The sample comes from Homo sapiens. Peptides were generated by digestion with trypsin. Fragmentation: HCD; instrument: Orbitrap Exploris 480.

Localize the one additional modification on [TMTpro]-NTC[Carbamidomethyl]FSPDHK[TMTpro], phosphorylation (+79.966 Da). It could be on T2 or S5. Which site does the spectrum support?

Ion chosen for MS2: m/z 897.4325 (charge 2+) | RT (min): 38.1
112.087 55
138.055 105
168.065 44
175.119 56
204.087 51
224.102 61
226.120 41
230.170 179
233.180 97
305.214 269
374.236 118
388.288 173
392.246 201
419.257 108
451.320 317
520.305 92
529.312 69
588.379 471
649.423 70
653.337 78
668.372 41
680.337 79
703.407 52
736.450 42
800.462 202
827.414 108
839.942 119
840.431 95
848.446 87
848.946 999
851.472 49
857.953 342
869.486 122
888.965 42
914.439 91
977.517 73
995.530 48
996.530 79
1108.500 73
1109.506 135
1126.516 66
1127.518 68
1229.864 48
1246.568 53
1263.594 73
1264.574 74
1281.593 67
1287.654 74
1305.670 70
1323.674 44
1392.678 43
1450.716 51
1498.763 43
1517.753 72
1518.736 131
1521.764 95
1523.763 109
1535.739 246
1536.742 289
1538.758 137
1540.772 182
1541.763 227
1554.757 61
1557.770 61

The site that agrees with b2 at 520.305 and b3 at 680.337 is S5 and not T2. Answer: S5 ([TMTpro]-NTC[Carbamidomethyl]FS[Phospho]PDHK[TMTpro]).

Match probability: 99%
Annotated peaks: tag ion 305.214, b1 419.257, y1 451.320, b2 520.305, y2 588.379, b3 680.337, y3 703.407, y4 800.462, parent-H3PO4²⁺ 848.446, y5-H3PO4 869.486, b7-H3PO4 1108.500